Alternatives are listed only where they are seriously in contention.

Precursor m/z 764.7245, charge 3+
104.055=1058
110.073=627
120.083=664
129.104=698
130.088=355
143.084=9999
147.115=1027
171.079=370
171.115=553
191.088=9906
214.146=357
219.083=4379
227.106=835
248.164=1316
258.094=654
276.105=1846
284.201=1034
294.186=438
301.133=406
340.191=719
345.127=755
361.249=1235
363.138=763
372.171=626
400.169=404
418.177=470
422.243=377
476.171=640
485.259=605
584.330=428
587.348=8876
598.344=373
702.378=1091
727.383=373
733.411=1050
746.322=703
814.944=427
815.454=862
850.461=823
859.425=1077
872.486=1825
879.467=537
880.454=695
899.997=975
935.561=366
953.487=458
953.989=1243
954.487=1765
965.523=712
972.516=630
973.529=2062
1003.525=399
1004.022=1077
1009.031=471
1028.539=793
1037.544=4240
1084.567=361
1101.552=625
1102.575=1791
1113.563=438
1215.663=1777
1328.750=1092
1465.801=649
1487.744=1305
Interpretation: SMGSMVAYHLLETGLDPELTK (confident)
Mods: none
Monoisotopic mass: 2291.1178 Da
Precursor error: +14.8 ppm
Explained intensity: 68%
Backbone bonds with an ion: 17 of 20
Precursor neutral mass: 2291.152 Da
Assigned peaks: [(147.115, "y1"), (248.164, "y2"), (361.249, "y3"), (587.348, "y5"), (702.378, "y6"), (872.486, "y8"), (973.529, "y9"), (1102.575, "y10"), (1215.663, "y11"), (1328.750, "y12"), (1465.801, "y13"), (733.411, "y13 2+"), (814.944, "y14 2+"), (850.461, "y15 2+"), (899.997, "y16 2+"), (965.523, "y17 2+"), (1009.031, "y18 2+"), (1037.544, "y19 2+"), (219.083, "b2"), (276.105, "b3"), (363.138, "b4"), (129.104, "y1-H2O"), (130.088, "y1-NH3"), (1084.567, "y10-H2O"), (1028.539, "y19-H2O 2+"), (258.094, "b3-H2O"), (345.127, "b4-H2O"), (476.171, "b5-H2O"), (191.088, "a2"), (171.115, "internal-VA"), (227.106, "internal-PE"), (301.133, "internal-YH"), (340.191, "internal-PEL"), (372.171, "internal-AYH"), (485.259, "internal-AYHL"), (104.055, "imm(M)"), (110.073, "imm(H)")]

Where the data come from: Conditions of this sample: material: bacterial cells; medium: meat simulation medium; time: exponential growth phase. Enzymatic digestion was performed using trypsin. Setup: Q Exactive HF-X, HCD.